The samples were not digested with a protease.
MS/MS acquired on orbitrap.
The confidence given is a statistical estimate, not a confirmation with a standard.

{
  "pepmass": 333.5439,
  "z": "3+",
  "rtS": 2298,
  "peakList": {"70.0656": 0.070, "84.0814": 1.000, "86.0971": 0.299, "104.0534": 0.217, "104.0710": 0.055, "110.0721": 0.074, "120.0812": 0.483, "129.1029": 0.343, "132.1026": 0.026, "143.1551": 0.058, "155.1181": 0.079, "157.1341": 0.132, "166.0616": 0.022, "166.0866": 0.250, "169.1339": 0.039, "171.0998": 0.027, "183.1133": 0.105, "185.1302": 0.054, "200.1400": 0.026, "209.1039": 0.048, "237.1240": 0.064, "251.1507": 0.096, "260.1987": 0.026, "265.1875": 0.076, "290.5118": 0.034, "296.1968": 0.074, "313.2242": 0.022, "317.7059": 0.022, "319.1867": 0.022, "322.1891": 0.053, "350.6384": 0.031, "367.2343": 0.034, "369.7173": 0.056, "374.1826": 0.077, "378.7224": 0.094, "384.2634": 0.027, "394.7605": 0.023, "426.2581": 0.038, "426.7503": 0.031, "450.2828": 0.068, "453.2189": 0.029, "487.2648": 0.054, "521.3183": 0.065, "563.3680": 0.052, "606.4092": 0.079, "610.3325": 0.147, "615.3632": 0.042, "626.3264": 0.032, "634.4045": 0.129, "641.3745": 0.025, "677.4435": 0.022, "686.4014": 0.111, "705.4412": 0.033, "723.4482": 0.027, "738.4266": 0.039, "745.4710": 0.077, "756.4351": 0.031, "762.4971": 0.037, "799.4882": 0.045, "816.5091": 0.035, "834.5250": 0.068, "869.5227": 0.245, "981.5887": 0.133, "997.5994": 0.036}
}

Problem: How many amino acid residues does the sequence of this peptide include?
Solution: It contains 9 residues.

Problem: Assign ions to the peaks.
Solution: y1 166.0866; y2 237.1240; y3 374.1826; y4 487.2648; y5 615.3632; y6 686.4014; y7 799.4882; b2 200.1400; b3 313.2242; b4 384.2634; b7 762.4971; b2-NH3 183.1133; b3-NH3 296.1968; b4-NH3 367.2343; b7-NH3 745.4710; b8-NH3 816.5091; IHA internal 322.1891; AKIH internal 450.2828; immonium K-NH3 84.0814; immonium L/I 86.0971; immonium H 110.0721; immonium F 120.0812

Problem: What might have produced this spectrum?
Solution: KALAKIHAF (prob. 99%)

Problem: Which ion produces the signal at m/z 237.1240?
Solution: The ion observed at m/z 237.1240 is y2. It represents the last 2 residues (AF), charge 1+.

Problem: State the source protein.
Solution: Cap-specific mRNA (nucleoside-2'-O-)-methyltransferase 1 (CMTR1, Q8N1G2), residues 509 to 517.